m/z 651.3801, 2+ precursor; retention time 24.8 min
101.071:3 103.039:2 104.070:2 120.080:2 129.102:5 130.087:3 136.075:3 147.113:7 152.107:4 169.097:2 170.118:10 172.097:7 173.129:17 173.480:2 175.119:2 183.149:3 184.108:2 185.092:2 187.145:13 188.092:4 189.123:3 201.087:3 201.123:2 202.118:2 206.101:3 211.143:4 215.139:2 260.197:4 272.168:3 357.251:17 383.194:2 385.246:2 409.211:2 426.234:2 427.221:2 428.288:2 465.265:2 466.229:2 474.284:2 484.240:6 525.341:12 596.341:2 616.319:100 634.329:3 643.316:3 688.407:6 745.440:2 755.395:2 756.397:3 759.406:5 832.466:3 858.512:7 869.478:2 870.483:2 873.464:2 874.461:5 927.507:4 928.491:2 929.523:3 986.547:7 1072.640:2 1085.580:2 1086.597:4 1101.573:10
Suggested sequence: QTK(+86.04)GLYPAPLK
Confidence in the match: strong
Theoretical neutral mass: 1300.7391 Da; Backbone bonds with an ion: 8 of 10; Source protein: Trifunctional enzyme subunit alpha, mitochondrial (Hadha, Q8BMS1); Position in protein: 293-303; Taxon: Mus musculus
Fragment matches: a1 = 101.071 | y1-H2O = 129.102 | y1-NH3 = 130.087 | immonium Y = 136.075 | y1 = 147.113 | a2 = 202.118 | y2 = 260.197 | y3 = 357.251 | internal K(+86.04)GL = 385.246 | b3-H2O = 426.234 | b3-NH3 = 427.221 | y4 = 428.288 | b4-NH3 = 484.240 | y5 = 525.341 | b5-H2O = 596.341 | y6 = 688.407 | b6-H2O = 759.406 | y8 = 858.512 | b7 = 874.461 | y9 = 1072.640

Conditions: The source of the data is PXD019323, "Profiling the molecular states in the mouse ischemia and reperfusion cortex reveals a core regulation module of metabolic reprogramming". Taxonomy: Mus musculus. Proteins were proteolysed with trypsin. The mass spectrometer used was Q Exactive Plus, with HCD as the fragmentation method.